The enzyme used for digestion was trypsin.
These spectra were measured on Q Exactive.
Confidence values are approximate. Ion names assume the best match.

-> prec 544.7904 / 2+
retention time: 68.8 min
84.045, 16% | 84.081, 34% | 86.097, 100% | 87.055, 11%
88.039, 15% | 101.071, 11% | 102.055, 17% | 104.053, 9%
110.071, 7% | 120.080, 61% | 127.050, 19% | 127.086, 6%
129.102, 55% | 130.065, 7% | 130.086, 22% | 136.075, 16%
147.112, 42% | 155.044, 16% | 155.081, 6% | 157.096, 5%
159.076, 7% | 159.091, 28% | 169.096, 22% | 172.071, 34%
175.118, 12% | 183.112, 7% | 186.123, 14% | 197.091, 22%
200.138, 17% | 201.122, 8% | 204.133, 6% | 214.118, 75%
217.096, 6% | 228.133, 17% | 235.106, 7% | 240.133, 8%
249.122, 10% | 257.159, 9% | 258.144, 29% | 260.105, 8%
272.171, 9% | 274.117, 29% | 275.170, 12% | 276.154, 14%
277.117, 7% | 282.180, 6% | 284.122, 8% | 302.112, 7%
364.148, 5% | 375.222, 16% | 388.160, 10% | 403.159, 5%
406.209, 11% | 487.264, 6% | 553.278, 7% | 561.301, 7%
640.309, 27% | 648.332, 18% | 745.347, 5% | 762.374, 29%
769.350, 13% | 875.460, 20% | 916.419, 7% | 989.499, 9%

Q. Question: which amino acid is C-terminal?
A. Lysine [K].

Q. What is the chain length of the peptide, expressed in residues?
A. Residues: 9.

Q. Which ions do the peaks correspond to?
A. 147.112 y1 +K | 276.154 y2 +E | 375.222 y3 +V | 561.301 y4 +W | 648.332 y5 +S | 762.374 y6 +N | 875.460 y7 +I | 989.499 y8 +N | 214.118 b2 +VN | 129.102 y1-H2O | 130.086 y1-NH3 | 258.144 y2-H2O | 745.347 y6-NH3 | 197.091 b2-NH3 | 186.123 a2 | 200.138 NI-CO internal | 228.133 NI internal | 274.117 SW internal | 388.160 NSW internal | 84.045 imm. E-H2O | 84.081 imm. K-NH3 | 86.097 imm. L/I | 87.055 imm. N | 102.055 imm. E | 159.091 imm. W

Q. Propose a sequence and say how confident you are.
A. VNINSWVEK
Confidence: 0.99
Alternative assignments: none

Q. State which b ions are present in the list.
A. b2.

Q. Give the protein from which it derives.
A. Serpin B6 (LOC115569722, A0A671Z2S3), residues 194 to 202.

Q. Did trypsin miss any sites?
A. No missed sites.

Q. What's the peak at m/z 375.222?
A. The ion at m/z 375.222 is y3, corresponding to the last 3 residues (VEK), charge 1+.